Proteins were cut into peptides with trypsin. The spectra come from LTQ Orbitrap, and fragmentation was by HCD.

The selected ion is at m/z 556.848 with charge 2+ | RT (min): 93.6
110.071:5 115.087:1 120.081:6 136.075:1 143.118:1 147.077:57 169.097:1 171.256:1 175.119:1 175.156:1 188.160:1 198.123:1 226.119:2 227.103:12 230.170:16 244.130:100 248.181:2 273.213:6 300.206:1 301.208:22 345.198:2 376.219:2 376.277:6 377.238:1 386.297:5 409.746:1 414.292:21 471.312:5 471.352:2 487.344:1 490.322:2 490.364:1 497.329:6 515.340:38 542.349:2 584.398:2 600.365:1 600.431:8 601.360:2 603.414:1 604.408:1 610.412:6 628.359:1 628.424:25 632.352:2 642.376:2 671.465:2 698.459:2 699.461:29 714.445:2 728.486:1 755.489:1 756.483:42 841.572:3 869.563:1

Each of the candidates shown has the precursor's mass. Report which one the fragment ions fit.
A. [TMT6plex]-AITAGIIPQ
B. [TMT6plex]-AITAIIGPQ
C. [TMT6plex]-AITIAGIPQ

C fits best. The number of matched b and y ions is 7 for A, 7 for B and 9 for C.

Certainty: 99%
Ions assigned: 147.08 y1, 226.12 y2-H2O, 227.10 y2-NH3, 230.17 tag ion, 244.13 y2, 273.21 a1, 301.21 b1, 386.30 a2, 414.29 b2, 487.34 a3, 497.33 b3-H2O, 515.34 b3, 600.43 a4, 610.41 b4-H2O, 628.42 b4, 671.47 a5, 699.46 b5, 728.49 a6, 756.48 b6, 841.57 a7, 869.56 b7